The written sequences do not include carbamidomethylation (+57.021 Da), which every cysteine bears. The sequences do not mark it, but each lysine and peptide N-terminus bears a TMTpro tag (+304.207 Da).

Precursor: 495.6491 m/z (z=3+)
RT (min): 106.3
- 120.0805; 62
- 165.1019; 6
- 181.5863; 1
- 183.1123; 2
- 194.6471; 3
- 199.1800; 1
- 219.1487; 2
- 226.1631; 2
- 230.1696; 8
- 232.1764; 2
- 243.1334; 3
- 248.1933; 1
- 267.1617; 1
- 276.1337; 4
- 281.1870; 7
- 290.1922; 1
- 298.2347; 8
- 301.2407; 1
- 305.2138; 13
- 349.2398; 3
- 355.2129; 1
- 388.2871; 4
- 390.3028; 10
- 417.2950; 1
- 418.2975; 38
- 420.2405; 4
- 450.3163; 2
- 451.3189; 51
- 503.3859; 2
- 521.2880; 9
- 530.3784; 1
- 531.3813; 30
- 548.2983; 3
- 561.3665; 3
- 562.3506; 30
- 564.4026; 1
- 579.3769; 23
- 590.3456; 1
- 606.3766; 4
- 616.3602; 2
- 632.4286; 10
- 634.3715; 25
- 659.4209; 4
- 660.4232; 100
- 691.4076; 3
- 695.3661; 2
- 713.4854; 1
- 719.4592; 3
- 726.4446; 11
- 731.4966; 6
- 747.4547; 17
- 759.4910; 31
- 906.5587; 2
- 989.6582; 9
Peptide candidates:
* ILEVFQK - 99%
Mods: only the fixed ones; Precursor mass error: -0.3 ppm; Explained intensity: 75%; Bond coverage: 6 of 6; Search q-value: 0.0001; Protein match: FAT atypical cadherin 1 (Fat1, A0A1L1SQU7); Stretches of unproven order: none
Annotated peaks:
120.0805  imm. F
226.1631  y1++
243.1334  int(LE)
276.1337  int(FQ)
290.1922  y2++
305.2138  tag ion
355.2129  y3-NH3++
390.3028  a1
418.2975  b1
451.3189  y1
503.3859  a2
531.3813  b2
561.3665  y2-H2O
562.3506  y2-NH3
579.3769  y2
632.4286  a3
660.4232  b3
726.4446  y3
731.4966  a4
759.4910  b4
906.5587  b5

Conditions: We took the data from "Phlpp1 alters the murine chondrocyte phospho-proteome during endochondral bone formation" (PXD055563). Sample origin: Mus musculus. The sample: material: chondrocytes; extract: total protein (unenriched); fraction: 10. Protein cleavage by trypsin. Source instrument: Orbitrap Fusion Lumos.